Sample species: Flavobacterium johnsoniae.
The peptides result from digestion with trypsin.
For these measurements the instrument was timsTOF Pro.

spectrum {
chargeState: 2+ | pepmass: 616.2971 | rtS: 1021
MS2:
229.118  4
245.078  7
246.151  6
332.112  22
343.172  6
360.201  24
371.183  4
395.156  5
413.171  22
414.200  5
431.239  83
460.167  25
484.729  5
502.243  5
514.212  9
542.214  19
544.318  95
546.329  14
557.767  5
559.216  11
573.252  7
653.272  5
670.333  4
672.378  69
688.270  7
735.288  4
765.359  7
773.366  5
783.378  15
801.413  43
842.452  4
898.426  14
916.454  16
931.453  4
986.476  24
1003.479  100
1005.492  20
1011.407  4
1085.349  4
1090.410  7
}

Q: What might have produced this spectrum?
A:
#1 EVSDEQLANAR (prob. 0.99)

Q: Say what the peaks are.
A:
229.118 → b(2)+
245.078 → int. DE
343.172 → y(3)-NH3+
360.201 → y(3)+
413.171 → b(4)-H2O+
431.239 → y(4)+
460.167 → int. SDEQ
502.243 → y(9)++
542.214 → b(5)-H2O+
544.318 → y(5)+
672.378 → y(6)+
688.270 → b(6)+
801.413 → y(7)+
898.426 → y(8)-H2O+
916.454 → y(8)+
1003.479 → y(9)+

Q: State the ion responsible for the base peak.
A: The ion y(9)+ gives the peak at m/z 1003.479; it corresponds to the last 9 residues (SDEQLANAR), charge 1+.